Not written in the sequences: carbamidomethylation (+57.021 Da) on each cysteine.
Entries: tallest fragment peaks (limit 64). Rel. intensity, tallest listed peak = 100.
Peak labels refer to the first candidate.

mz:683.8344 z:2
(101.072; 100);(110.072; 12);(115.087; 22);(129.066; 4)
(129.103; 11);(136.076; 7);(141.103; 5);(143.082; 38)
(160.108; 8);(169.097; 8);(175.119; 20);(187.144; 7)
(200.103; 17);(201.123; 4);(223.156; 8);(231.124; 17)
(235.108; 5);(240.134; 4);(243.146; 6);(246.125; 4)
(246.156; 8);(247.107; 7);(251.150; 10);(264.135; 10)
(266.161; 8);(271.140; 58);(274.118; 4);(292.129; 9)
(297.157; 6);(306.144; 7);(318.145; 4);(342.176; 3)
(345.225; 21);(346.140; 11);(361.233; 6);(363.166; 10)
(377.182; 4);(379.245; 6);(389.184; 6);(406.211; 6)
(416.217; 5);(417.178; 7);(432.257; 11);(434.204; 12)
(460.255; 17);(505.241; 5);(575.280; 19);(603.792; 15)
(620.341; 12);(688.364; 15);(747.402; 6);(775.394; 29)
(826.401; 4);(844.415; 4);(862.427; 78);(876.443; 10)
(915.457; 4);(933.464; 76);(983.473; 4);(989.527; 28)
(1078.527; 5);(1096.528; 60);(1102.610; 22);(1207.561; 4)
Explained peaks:
imm. Q: 101.072
a(2): 115.087
imm. Y: 136.076
b(2): 143.082
y(1): 175.119
int AQ: 200.103
int SI: 201.123
int YA: 235.108
a(3): 243.146
y(2): 246.156
int QY-CO: 264.135
b(3): 271.140
int QY: 292.129
y(3): 345.225
int AQY: 363.166
a(4): 406.211
b(4)-NH3: 417.178
b(4): 434.204
y(4): 460.255
b(5): 505.241
y(5): 575.280
y(11)-H2O²⁺: 603.792
y(6): 688.364
y(7): 775.394
y(8)-H2O: 844.415
y(8): 862.427
y(9)-H2O: 915.457
y(9): 933.464
y(10)-H2O: 1078.527
y(10): 1096.528
y(11)-NH3: 1207.561
Top hit: AAQYASSIDDVAR - high, 99%
Modifications: none | Chemical formula: C57H91N17O22 | Calculated monoisotopic mass: 1365.6525 Da | Precursor mass error: +1.3 ppm | Share of listed intensity explained: 72% | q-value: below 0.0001 | Source protein: Peptidase M1 membrane alanine aminopeptidase domain-containing protein (MXAN_3159, Q1D7L1) | Position in protein: 444-456 | Order taken from the database: none
Further peaks fit a co-eluting peptide: KHILESIDGSLR (2+, m/z 684.39): b(2) 266.161, b(3) 379.245, y(4) 432.257, y(7) 747.402, y(8) 876.443, y(9) 989.527, y(10) 1102.610

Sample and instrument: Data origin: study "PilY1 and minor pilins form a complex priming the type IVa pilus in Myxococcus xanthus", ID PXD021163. The sample was taken from Myxococcus xanthus DK 1622. Recorded for this sample: strain: DK1622 derivative. Digestion enzyme: trypsin. The data come from Q Exactive.